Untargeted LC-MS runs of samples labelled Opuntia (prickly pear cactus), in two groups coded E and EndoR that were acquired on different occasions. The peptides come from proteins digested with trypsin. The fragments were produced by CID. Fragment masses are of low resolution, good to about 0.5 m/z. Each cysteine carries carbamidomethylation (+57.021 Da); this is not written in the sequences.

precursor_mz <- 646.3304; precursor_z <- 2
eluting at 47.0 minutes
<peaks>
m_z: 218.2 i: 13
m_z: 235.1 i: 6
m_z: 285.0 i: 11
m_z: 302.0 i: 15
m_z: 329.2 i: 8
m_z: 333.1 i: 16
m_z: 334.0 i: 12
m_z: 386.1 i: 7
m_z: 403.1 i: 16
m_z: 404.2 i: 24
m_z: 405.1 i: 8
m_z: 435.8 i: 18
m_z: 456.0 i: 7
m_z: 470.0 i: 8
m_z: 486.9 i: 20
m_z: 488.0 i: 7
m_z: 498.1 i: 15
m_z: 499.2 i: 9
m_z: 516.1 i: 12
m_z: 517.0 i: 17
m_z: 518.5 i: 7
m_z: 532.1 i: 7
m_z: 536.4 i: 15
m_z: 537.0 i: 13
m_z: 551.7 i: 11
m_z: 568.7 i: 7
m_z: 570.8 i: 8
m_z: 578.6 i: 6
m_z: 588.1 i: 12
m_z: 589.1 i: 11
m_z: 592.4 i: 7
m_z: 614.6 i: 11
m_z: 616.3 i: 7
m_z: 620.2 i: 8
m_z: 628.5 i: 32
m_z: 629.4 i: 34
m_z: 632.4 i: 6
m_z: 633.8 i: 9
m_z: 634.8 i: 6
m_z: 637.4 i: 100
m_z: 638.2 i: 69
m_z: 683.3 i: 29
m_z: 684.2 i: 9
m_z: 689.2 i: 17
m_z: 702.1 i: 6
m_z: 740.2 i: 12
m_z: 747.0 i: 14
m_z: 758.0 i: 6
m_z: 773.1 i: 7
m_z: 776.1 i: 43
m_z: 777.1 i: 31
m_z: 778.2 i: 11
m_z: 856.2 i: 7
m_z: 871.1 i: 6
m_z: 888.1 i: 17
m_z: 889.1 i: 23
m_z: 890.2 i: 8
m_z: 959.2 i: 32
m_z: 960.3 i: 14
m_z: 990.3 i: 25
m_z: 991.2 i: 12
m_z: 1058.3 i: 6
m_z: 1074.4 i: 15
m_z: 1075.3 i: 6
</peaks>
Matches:
#1 WDTISTAIAN[Deamidated]AK | 99%
Modifications: deamidation on N10 | Molecular formula: C57H90N14O20 | Error: +0.5 ppm | Cleavages seen: 9 of 11 | Stretches of unproven order: W1-D2, A11-K12
Peak labels:
b2	302.0
y3	333.1
b3	403.1
y4	404.2
y4 M+1	405.1
b4-H2O	498.1
b4	516.1
y5	517.0
y6	588.1
precursor-H2O++	637.4
y7	689.2
y8	776.1
b8	888.1
y9	889.1
y9 M+1	890.2
b9	959.2
b9 M+1	960.3
y10	990.3
y10 M+1	991.2
b10	1074.4
b10 M+1	1075.3